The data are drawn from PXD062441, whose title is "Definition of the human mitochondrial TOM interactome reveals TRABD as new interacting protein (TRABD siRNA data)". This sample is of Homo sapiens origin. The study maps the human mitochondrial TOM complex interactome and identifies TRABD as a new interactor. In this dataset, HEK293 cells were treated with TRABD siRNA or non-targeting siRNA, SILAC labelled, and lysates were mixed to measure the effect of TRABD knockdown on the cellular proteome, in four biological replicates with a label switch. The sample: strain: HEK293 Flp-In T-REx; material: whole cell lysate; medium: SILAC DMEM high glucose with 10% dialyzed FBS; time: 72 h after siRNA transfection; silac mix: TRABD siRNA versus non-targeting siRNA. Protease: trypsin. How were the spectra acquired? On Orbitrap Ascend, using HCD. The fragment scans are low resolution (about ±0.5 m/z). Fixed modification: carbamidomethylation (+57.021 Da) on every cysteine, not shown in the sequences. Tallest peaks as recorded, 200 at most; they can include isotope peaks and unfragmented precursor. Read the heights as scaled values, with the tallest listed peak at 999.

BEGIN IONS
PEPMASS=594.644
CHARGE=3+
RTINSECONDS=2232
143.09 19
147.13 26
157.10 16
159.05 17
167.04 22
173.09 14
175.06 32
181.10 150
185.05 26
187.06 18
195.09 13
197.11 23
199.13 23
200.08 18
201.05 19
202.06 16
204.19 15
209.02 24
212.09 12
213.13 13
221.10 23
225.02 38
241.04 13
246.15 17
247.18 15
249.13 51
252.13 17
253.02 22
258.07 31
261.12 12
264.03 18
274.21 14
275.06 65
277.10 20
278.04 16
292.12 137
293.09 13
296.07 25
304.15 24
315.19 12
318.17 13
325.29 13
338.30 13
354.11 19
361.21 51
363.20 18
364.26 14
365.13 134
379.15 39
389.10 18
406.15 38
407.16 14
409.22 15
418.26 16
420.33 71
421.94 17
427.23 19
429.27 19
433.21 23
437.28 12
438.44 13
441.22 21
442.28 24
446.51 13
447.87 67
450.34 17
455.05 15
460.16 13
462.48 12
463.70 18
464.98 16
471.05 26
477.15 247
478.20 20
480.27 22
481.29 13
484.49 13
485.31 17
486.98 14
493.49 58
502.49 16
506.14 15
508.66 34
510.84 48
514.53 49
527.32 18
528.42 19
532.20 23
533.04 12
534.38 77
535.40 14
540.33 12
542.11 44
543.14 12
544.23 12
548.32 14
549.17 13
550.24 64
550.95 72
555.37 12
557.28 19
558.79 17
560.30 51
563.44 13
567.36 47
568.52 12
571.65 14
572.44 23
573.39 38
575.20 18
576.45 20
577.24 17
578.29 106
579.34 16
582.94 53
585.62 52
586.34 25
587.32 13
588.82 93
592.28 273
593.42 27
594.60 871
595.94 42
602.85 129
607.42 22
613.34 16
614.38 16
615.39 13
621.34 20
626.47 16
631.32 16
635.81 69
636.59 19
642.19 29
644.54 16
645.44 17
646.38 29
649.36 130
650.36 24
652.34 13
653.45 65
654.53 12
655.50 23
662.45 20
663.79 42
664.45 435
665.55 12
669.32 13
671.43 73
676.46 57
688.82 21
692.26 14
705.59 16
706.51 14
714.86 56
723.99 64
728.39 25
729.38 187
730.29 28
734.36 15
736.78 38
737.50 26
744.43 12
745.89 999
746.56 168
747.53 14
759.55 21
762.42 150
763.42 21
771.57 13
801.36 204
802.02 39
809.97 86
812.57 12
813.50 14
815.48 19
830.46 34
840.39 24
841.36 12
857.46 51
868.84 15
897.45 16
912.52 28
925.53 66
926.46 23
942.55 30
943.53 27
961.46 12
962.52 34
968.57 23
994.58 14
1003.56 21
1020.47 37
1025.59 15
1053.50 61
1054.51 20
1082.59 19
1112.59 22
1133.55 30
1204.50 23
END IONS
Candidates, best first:
#1 YQYGGLNSGR(+10.01)PVTPPR(+10.01): confident, 99%
Modified residues: a heavy SILAC label on R10 and a heavy SILAC label on R16
Calculated mass: 1780.9124 Da
Matched intensity: 23%
Fragment matches: {"185.05": "y1", "379.15": "y3", "480.27": "y4", "676.46": "y6", "664.45": "y13^2", "745.89": "y14^2", "809.97": "y15^2", "292.12": "b2", "801.36": "y15-18^2 or y15-17^2", "588.82": "prec-18^3"}